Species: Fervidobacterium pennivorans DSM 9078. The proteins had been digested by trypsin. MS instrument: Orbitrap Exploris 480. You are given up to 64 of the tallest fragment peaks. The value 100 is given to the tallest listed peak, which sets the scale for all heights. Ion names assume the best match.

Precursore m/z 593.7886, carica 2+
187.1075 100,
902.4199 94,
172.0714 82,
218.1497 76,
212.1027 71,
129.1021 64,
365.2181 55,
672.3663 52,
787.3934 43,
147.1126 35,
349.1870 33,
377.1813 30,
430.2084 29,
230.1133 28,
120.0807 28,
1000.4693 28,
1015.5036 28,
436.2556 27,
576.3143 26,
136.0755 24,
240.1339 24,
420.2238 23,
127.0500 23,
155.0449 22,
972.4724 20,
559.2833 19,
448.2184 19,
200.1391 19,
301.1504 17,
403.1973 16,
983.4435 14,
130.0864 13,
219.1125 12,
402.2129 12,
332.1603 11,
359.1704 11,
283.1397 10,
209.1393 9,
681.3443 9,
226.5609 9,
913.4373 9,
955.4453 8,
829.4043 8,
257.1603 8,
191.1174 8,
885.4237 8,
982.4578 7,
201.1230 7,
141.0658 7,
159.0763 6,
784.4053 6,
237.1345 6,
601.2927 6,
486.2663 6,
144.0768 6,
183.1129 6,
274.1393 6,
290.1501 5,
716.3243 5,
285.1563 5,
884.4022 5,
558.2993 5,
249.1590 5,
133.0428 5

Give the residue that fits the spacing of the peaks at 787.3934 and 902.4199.
gap=115.0265; residue=aspartate (D); residue mass=115.0269

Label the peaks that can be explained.
144.08 [a2] | 155.04 [b2-NH3] | 172.07 [b2] | 187.11 [y2] | 257.16 [a3] | 274.14 [y3] | 285.16 [b3] | 448.22 [b8-H2O 2+] | 486.27 [internal LRES] | 559.28 [y5] | 672.37 [y6] | 787.39 [y7] | 884.40 [y8-H2O] | 902.42 [y8] | 913.44 [b8] | 972.47 [a9] | 982.46 [b9-H2O] | 983.44 [b9-NH3] | 1000.47 [b9] | 1015.50 [y9]

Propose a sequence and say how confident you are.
{"GNIDDLRESPA": 0.99}

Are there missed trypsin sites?
Uncut after R7; total 1.

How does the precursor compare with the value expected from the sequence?
From the calculated m/z, 593.7886, an error of +0.1 ppm follows.